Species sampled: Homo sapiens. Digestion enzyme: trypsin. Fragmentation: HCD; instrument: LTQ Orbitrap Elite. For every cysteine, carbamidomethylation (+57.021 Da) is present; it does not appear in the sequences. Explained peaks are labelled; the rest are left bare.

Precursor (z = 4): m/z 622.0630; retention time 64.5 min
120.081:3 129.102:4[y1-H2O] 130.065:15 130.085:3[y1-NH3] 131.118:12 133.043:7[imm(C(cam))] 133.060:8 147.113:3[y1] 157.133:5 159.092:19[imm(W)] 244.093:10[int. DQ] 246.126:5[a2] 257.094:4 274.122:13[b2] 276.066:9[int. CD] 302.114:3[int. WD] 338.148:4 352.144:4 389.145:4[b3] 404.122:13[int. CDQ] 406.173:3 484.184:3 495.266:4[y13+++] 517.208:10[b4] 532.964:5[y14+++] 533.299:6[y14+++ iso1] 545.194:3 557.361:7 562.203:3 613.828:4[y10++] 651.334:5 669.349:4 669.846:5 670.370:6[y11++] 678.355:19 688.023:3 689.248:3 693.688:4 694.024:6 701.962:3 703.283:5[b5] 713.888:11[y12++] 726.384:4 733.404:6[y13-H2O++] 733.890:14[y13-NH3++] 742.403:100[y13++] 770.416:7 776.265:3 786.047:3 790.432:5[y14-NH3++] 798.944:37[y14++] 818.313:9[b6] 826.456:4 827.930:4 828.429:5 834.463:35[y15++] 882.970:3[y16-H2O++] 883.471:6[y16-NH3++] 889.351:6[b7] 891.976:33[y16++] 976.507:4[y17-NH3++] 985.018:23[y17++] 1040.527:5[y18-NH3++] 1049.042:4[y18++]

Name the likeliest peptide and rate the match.
ICDQWDALGSLTHSRREALEK
Estimated confidence: high

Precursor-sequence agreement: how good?
Calc. m/z 622.0618, error +2.0 ppm.

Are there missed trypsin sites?
The enzyme failed to cut after R15 and R16, giving a count of 2.